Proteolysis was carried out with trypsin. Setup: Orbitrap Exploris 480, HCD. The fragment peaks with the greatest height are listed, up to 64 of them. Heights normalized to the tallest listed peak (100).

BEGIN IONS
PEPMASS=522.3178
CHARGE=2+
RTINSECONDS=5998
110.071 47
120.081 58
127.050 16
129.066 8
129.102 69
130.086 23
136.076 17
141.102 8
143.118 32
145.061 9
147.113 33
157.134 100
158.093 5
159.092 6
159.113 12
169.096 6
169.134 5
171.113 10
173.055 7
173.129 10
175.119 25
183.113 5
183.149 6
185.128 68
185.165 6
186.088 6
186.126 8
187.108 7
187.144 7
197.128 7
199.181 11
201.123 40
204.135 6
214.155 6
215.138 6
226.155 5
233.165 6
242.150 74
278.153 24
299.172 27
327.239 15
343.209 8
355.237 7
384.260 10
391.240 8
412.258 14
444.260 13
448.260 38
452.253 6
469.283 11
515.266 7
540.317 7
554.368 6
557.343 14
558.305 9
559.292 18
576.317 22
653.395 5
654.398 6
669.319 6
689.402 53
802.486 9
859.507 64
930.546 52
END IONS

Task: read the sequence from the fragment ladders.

Converting the precursor at m/z 522.3178 (2+) to neutral mass gives 1042.621 Da.

We read the y series from the C-terminus, starting from water plus a proton (19.018):
y1 147.113: +128.095 = K
y2 278.153: +131.040 = M
y3 391.240: +113.087 = L/I
y4 448.260: +57.020 = G
y5 576.317: +128.057 = Q
y6 689.402: +113.085 = L/I
y7 802.486: +113.084 = L/I
y8 859.507: +57.021 = G
y9 930.546: +71.039 = A
Mass difference, last y ion to MH+: 113.08 = L/I

b-ion series, N-terminus onward, starting at 1.007 (a proton):
b2 185.128: +184.121 = a mass that would fit A + L/I
b3 242.150: +57.022 = G
b4 355.237: +113.087 = L/I
b(n) 653.395: +298.158 = a stretch of undetermined residues
Mass difference, last b ion to MH+ minus H2O: 372.22 = a stretch of undetermined residues

The sequence assigned to this spectrum is IAGILQGIMK, and its computed mass is 1042.621 Da. The masses do not tell L from I, so that choice is not read from the ladders.

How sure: 99%
Explained peaks:
129.066	int(AG)
129.102	y1-H2O
130.086	y1-NH3
143.118	int(GI-CO)
147.113	y1
157.134	a2
158.093	int(QG-CO)
171.113	int(GI)
185.128	b2
186.088	int(QG)
214.155	a3
242.150	b3
278.153	y2
299.172	int(LQG)
327.239	a4
355.237	b4
391.240	y3
412.258	int(GILQ)
448.260	y4
559.292	y5-NH3
576.317	y5
653.395	b7
689.402	y6
802.486	y7
859.507	y8
930.546	y9